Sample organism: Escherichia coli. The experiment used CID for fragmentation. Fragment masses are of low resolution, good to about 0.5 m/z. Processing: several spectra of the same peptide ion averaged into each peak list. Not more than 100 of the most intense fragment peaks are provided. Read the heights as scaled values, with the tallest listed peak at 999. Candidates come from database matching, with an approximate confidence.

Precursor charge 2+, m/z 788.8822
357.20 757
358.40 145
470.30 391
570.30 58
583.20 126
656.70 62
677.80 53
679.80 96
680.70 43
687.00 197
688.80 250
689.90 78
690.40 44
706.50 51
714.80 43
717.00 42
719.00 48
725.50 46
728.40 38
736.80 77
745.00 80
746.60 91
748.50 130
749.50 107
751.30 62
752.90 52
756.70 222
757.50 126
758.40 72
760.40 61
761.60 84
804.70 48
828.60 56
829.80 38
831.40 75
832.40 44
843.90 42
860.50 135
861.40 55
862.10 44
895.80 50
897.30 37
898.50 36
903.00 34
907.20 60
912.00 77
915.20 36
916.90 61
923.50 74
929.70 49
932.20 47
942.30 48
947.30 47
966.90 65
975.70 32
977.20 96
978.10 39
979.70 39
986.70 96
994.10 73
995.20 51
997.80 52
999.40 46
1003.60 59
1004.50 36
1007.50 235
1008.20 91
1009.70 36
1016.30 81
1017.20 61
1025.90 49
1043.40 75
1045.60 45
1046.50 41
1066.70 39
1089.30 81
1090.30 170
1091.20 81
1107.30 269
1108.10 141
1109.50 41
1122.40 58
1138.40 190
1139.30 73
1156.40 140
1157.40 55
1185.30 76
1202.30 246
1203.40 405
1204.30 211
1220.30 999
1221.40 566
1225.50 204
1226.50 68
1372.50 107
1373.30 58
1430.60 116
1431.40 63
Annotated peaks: 357.20 is y3, 358.40 is y3 isotope, 470.30 is y4, 583.20 is y5, 687.00 is y11^2+, 717.00 is b6, 746.60 is y6, 860.50 is y7, 861.40 is y7 isotope, 977.20 is b8-NH3, 978.10 is b8-NH3 isotope, 994.10 is b8, 995.20 is b8 isotope, 1007.50 is y8, 1089.30 is b9-H2O, 1090.30 is b9-NH3, 1091.20 is b9-NH3 isotope, 1107.30 is b9, 1138.40 is y9, 1139.30 is y9 isotope, 1202.30 is b10-H2O, 1203.40 is b10-NH3, 1204.30 is b10-NH3 isotope, 1220.30 is b10, 1221.40 is b10 isotope, 1225.50 is y10, 1226.50 is y10 isotope, 1372.50 is y11, 1373.30 is y11 isotope, 1430.60 is b12, 1431.40 is b12 isotope
Call: GM[Oxidation]FSMM[Oxidation]NYLLPLK - secure, 99%
Modifications: oxidation on M2 and oxidation on M6
Monoisotopic mass: 1575.7499 Da
Share of listed intensity explained: 59%
Backbone bonds with an ion: 10 of 12
Order taken from the database: G1-M2, P11-L12